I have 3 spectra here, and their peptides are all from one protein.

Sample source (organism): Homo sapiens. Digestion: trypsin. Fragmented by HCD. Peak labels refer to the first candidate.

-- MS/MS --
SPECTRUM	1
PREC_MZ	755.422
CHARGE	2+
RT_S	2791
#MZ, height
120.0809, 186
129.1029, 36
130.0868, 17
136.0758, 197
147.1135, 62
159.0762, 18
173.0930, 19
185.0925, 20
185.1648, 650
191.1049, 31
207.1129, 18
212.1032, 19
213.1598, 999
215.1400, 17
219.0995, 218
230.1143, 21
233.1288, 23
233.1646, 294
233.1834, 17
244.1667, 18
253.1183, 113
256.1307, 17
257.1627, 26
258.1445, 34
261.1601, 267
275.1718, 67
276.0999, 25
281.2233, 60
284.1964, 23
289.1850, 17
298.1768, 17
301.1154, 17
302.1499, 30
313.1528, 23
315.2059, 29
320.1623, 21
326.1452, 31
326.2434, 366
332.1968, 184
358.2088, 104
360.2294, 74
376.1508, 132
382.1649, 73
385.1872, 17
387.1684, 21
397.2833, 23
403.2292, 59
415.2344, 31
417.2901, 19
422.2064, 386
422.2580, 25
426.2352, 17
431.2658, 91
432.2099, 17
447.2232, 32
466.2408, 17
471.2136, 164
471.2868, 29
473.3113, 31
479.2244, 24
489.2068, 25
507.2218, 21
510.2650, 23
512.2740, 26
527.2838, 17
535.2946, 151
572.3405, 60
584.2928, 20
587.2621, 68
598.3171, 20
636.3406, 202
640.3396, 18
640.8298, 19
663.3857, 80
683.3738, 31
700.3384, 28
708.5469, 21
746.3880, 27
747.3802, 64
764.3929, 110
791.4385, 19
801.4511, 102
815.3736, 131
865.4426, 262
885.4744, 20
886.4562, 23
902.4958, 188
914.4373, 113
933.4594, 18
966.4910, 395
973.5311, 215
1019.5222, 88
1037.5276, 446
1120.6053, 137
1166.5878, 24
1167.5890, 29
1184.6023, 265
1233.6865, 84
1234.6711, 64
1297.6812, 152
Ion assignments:
m/z 147.1135: y1 +K
m/z 275.1718: y2 +Q
m/z 422.2064: y3 +M[+15.9949]
m/z 535.2946: y4 +I
m/z 636.3406: y5 +T
m/z 764.3929: y6 +Q
m/z 865.4426: y7 +T
m/z 966.4910: y8 +T
m/z 1037.5276: y9 +A
m/z 1184.6023: y10 +F
m/z 1297.6812: y11 +L
m/z 213.1598: b2 +LV
m/z 326.2434: b3 +L
m/z 473.3113: b4 +F
m/z 129.1029: y1-H2O
m/z 130.0868: y1-NH3
m/z 257.1627: y2-H2O
m/z 258.1445: y2-NH3
m/z 358.2088: y3-CH4SO
m/z 572.3405: y5-CH4SO
m/z 746.3880: y6-H2O
m/z 801.4511: y7-CH4SO
m/z 902.4958: y8-CH4SO
m/z 973.5311: y9-CH4SO
m/z 1019.5222: y9-H2O
m/z 510.2650: y9-H2O 2+
m/z 1120.6053: y10-CH4SO
m/z 1166.5878: y10-H2O
m/z 584.2928: y10-NH3 2+
m/z 1233.6865: y11-CH4SO
m/z 640.3396: y11-H2O 2+
m/z 640.8298: y11-NH3 2+
m/z 185.1648: a2
m/z 173.0930: int AT
m/z 212.1032: int TQ-H2O
m/z 215.1400: int TI
m/z 230.1143: int TQ
m/z 233.1646: int LF-CO
m/z 261.1601: int LF
m/z 276.0999: int M[+15.9949]Q
m/z 302.1499: int FAT-H2O
m/z 320.1623: int FAT
m/z 332.1968: int LFA
m/z 360.2294: int VLF
m/z 431.2658: int VLFA
m/z 432.2099: int TTQT
m/z 120.0809: immonium F
m/z 1167.5890: y10-H2O isotope
Proposed peptides:
#1 LVLFATTQTIM[+15.9949]QK 99%

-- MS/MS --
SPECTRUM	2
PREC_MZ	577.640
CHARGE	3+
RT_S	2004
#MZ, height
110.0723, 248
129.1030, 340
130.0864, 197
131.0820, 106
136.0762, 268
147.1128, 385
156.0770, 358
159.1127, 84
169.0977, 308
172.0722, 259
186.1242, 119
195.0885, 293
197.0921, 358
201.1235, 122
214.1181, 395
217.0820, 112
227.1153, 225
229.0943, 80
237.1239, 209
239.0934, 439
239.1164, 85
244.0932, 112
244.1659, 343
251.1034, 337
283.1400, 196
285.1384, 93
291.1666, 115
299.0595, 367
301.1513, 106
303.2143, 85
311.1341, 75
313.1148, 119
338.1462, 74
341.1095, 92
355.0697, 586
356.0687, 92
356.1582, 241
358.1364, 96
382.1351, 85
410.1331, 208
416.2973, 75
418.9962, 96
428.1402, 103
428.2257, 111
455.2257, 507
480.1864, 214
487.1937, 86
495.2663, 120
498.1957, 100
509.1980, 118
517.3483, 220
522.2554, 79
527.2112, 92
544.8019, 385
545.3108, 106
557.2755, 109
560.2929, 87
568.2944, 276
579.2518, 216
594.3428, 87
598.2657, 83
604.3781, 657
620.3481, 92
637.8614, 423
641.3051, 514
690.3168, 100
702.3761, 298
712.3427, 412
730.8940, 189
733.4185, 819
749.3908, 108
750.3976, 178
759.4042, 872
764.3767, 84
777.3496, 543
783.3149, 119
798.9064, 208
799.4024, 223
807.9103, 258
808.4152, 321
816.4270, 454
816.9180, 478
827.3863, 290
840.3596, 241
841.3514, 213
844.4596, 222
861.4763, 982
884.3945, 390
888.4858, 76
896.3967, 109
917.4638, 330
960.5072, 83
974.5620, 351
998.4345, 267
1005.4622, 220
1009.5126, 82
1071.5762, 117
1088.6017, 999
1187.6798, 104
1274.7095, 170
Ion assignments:
m/z 147.1128: y1 +K
m/z 303.2143: y2 +R
m/z 416.2973: y3 +L
m/z 517.3483: y4 +T
m/z 604.3781: y5 +S
m/z 733.4185: y6 +E
m/z 861.4763: y7 +Q
m/z 974.5620: y8 +L
m/z 1088.6017: y9 +N
m/z 544.8019: y9 2+
m/z 1187.6798: y10 +V
m/z 594.3428: y10 2+
m/z 1274.7095: y11 +S
m/z 637.8614: y11 2+
m/z 702.3761: y12 2+ +E
m/z 730.8940: y13 2+ +G
m/z 759.4042: y14 2+ +G
m/z 816.4270: y15 2+ +N
m/z 214.1181: b2 +VN
m/z 129.1030: y1-H2O
m/z 130.0864: y1-NH3
m/z 844.4596: y7-NH3
m/z 1071.5762: y9-NH3
m/z 750.3976: y14-H2O 2+
m/z 807.9103: y15-NH3 2+
m/z 197.0921: b2-NH3
m/z 311.1341: b4-NH3
m/z 527.2112: b6-NH3
m/z 186.1242: a2
m/z 229.0943: int NGG
m/z 244.0932: int GGE
m/z 283.1400: int SVN-H2O
m/z 301.1513: int SVN
m/z 358.1364: int NGGE
m/z 808.4152: y15-NH3 2+ isotope
Proposed peptides:
#1 VNGGESVNLQESTLRK 99%

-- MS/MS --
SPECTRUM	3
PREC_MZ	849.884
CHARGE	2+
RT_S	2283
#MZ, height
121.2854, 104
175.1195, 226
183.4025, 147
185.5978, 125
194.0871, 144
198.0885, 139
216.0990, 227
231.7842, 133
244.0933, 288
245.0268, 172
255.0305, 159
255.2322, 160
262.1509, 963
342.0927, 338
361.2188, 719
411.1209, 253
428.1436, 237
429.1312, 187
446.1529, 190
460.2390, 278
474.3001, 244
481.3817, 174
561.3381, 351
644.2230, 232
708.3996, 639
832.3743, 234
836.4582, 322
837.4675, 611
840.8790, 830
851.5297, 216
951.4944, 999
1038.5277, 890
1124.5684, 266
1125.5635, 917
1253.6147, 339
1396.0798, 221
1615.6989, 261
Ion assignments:
m/z 175.1195: y1 +R
m/z 262.1509: y2 +S
m/z 361.2188: y3 +V
m/z 474.3001: y4 +L
m/z 561.3381: y5 +S
m/z 708.3996: y6 +F
m/z 836.4582: y7 +Q
m/z 951.4944: y8 +N[+0.9840]
m/z 1038.5277: y9 +S
m/z 1125.5635: y10 +S
m/z 1253.6147: y11 +Q
m/z 244.0933: b2 +QD
m/z 446.1529: b4 +DS
m/z 342.0927: b3-NH3
m/z 428.1436: b4-H2O
m/z 429.1312: b4-NH3
m/z 644.2230: b6-NH3
m/z 216.0990: a2
m/z 840.8790: prec-H2O 2+
Proposed peptides:
#1 QDDSQSSN[+0.9840]QFSLVSR 95%
#2 QDDSQSSNQ[+0.9840]FSLVSR 5%

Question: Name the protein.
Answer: DNA repair protein XRCC2 (XRCC2, O43543).

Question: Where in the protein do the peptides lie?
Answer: VNGGESVNLQESTLRK (160-175), LVLFATTQTIMQK (189-201), QDDSQSSNQFSLVSR (244-258).

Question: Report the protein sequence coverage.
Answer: In residues: 44 of 280, or 16%.